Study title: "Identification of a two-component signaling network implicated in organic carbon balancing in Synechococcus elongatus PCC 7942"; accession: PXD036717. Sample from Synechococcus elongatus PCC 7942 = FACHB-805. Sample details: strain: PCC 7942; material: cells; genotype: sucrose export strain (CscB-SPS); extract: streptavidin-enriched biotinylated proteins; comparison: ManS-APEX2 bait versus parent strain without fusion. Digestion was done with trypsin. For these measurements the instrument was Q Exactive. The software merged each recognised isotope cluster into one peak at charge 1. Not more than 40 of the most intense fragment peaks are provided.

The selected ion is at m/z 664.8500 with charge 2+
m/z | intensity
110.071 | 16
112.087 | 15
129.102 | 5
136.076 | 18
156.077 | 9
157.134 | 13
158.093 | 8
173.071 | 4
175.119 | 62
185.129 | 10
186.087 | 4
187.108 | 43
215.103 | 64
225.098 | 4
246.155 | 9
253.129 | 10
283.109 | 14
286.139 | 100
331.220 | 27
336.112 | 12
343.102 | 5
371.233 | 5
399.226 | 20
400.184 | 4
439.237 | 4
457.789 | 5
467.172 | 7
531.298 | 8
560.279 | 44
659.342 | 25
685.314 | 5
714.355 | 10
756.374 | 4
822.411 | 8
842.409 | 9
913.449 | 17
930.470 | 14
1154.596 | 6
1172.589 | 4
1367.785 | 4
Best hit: DVAIAQAEAERR
Match probability: 99%
Modifications: none; Theoretical neutral mass: 1327.6844 Da; Mass error: +0.8 ppm; Share of listed intensity explained: 65%; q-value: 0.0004; Organism: Synechococcus elongatus; Neutral mass: 1327.685 Da; Order not fixed by the main ion series: D1-V2, A5-E8, A9-E10
Fragment matches: 286.139 -> b(3)+, 215.103 -> b(2)+, 175.119 -> y(1)+, 187.108 -> a(2)+, 331.220 -> y(2)+, 399.226 -> b(4)+, 913.449 -> y(8)-NH3+, 112.087 -> immonium R-NH3, 930.470 -> y(8)+, 157.134 -> int. AI-CO, 714.355 -> y(6)-NH3+, 185.129 -> int. AI, 842.409 -> y(7)-NH3+, 158.093 -> y(1)-NH3+, 531.298 -> y(4)+, 1154.596 -> b(11)+, 400.184 -> int. AQAE